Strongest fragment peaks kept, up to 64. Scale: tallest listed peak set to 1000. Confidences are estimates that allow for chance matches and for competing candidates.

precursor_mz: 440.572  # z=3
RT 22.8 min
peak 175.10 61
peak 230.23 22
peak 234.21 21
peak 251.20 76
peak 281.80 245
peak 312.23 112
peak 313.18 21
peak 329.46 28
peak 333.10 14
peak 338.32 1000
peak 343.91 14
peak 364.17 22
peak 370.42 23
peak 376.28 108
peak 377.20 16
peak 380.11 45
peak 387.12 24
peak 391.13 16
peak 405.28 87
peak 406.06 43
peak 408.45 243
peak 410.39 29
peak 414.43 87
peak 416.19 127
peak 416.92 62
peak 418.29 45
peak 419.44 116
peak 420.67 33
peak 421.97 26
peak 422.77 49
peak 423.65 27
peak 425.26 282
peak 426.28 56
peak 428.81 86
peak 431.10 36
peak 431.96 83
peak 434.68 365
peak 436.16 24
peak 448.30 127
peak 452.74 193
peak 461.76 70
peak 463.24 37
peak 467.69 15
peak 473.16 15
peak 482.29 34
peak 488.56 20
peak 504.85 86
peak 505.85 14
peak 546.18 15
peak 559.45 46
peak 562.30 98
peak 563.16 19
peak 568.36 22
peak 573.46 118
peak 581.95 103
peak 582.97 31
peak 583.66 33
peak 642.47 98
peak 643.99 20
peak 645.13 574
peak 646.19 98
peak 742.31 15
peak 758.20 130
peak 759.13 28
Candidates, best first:
1. [TMT6plex]-ADGGDIHIHR (prob. 99%)
Elemental formula: C53[13C]4H91N18[15N]O17; Calculated mass: 1318.6945 Da; Order not fixed by the main ion series: A1-D2, G3-D5
Fragment matches:
| m/z | ion |
|---|---|
| 175.10 | y_1 |
| 281.80 | y_4++ |
| 312.23 | y_2 |
| 338.32 | y_5++ |
| 416.19 | b_2 |
| 425.26 | y_3 |
| 426.28 | y_3 isotope |
| 434.68 | prec-H2O+++ |
| 448.30 | b_7++ |
| 452.74 | y_8++ |
| 504.85 | b_8++ |
| 562.30 | y_4 |
| 563.16 | y_4 isotope |
| 573.46 | b_9++ |
| 645.13 | b_5 |
| 646.19 | b_5 isotope |
| 758.20 | b_6 |
| 759.13 | b_6 isotope |

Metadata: Derived from Mus musculus. The protease here was trypsin. Fragmentation method: CID. Fragment tolerance: 0.5 m/z.